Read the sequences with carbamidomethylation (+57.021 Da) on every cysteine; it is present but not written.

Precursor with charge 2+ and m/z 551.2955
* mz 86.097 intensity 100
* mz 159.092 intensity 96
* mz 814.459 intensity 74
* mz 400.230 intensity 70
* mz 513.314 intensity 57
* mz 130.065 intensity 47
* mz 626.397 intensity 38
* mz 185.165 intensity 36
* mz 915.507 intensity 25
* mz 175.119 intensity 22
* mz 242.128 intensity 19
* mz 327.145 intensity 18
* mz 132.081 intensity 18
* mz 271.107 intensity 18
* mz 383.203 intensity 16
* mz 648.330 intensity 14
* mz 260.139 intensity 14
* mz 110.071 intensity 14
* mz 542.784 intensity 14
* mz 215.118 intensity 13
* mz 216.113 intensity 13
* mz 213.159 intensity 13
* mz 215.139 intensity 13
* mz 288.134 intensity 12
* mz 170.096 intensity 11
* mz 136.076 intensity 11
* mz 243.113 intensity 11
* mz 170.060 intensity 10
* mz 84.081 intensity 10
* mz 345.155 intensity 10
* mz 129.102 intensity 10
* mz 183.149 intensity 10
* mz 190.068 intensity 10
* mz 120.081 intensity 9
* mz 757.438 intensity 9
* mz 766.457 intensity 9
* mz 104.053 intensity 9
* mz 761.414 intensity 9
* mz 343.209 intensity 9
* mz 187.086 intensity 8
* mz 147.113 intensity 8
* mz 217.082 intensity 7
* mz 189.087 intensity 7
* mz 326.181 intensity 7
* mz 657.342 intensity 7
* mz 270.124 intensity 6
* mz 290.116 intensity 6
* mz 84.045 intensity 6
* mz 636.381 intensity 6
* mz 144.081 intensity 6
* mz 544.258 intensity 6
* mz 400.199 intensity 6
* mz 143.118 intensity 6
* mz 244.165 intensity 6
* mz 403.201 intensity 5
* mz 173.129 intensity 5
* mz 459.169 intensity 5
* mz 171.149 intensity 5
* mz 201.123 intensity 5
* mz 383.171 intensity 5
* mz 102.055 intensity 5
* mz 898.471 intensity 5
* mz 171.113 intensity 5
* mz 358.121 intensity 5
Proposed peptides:
1) WTGMIIGPAR [confident]
Modified residues: none
Monoisotopic mass: 1100.5801 Da
Bonds covered: 8 of 9
Measured neutral mass: 1100.576 Da
Peak annotations:
* mz 86.097 intensity 100 imm L/I
* mz 159.092 intensity 96 imm W
* mz 814.459 intensity 74 y8
* mz 400.230 intensity 70 y4
* mz 513.314 intensity 57 y5
* mz 130.065 intensity 47 ?
* mz 626.397 intensity 38 y6
* mz 185.165 intensity 36 ?
* mz 915.507 intensity 25 y9
* mz 175.119 intensity 22 y1
* mz 242.128 intensity 19 ?
* mz 327.145 intensity 18 b3-18
* mz 132.081 intensity 18 ?
* mz 271.107 intensity 18 ?
* mz 383.203 intensity 16 y4-17
* mz 648.330 intensity 14 ?
* mz 260.139 intensity 14 a2
* mz 110.071 intensity 14 ?
* mz 542.784 intensity 14 prec-17^2+
* mz 215.118 intensity 13 ?
* mz 216.113 intensity 13 ?
* mz 213.159 intensity 13 ?
* mz 215.139 intensity 13 ?
* mz 288.134 intensity 12 b2
* mz 170.096 intensity 11 ?
* mz 136.076 intensity 11 ?
* mz 243.113 intensity 11 ?
* mz 170.060 intensity 10 ?
* mz 84.081 intensity 10 ?
* mz 345.155 intensity 10 b3
* mz 129.102 intensity 10 ?
* mz 183.149 intensity 10 ?
* mz 190.068 intensity 10 ?
* mz 120.081 intensity 9 ?
* mz 757.438 intensity 9 y7
* mz 766.457 intensity 9 ?
* mz 104.053 intensity 9 imm M
* mz 761.414 intensity 9 ?
* mz 343.209 intensity 9 y3
* mz 187.086 intensity 8 ?
* mz 147.113 intensity 8 ?
* mz 217.082 intensity 7 ?
* mz 189.087 intensity 7 ?
* mz 326.181 intensity 7 y3-17
* mz 657.342 intensity 7 ?
* mz 270.124 intensity 6 b2-18
* mz 290.116 intensity 6 internal-TGM
* mz 84.045 intensity 6 ?
* mz 636.381 intensity 6 ?
* mz 144.081 intensity 6 ?
* mz 544.258 intensity 6 ?
* mz 400.199 intensity 6 ?
* mz 143.118 intensity 6 internal-IG-28
* mz 244.165 intensity 6 ?
* mz 403.201 intensity 5 internal-TGMI
* mz 173.129 intensity 5 ?
* mz 459.169 intensity 5 ?
* mz 171.149 intensity 5 ?
* mz 201.123 intensity 5 ?
* mz 383.171 intensity 5 ?
* mz 102.055 intensity 5 ?
* mz 898.471 intensity 5 ?
* mz 171.113 intensity 5 internal-IG
* mz 358.121 intensity 5 ?

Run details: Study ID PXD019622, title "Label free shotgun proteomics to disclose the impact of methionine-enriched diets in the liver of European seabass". Sample species: Dicentrarchus labrax. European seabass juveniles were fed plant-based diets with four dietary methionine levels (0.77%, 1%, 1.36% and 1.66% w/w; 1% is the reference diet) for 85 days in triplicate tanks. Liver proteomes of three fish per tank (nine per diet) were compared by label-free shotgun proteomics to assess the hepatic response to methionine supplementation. Sample details: material: liver; time: 85 days of feeding. The protease used was trypsin. MS used: Q Exactive.